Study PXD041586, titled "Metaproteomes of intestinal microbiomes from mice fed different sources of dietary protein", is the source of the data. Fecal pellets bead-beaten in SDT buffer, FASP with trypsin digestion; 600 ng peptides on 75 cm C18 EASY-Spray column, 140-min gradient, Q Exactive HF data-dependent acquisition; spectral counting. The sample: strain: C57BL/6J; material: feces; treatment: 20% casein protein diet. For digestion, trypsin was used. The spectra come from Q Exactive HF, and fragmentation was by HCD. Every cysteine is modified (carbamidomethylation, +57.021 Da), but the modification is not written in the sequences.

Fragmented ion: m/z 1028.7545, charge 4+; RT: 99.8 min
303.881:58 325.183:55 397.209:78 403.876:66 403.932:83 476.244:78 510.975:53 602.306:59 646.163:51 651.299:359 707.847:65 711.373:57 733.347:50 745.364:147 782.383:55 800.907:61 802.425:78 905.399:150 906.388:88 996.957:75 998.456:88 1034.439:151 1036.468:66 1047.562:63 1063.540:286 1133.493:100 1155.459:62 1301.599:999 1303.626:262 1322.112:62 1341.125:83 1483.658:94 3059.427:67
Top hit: SGKDITTVNFPPALASGGGYTM(ox)SSQLTLPAVECPEGESVK - toss-up
Peak identities:
303.881 58 unknown
325.183 55 unknown
397.209 78 int. PAVE
403.876 66 unknown
403.932 83 unknown
476.244 78 unknown
510.975 53 unknown
602.306 59 b6
646.163 51 unknown
651.299 359 y12++
707.847 65 y13++
711.373 57 unknown
733.347 50 unknown
745.364 147 y7
782.383 55 unknown
800.907 61 unknown
802.425 78 b8
905.399 150 y8
906.388 88 unknown
996.957 75 unknown
998.456 88 unknown
1034.439 151 y9
1036.468 66 unknown
1047.562 63 unknown
1063.540 286 b10
1133.493 100 y10
1155.459 62 unknown
1301.599 999 y12
1303.626 262 unknown
1322.112 62 unknown
1341.125 83 b27-NH3++
1483.658 94 unknown
3059.427 67 unknown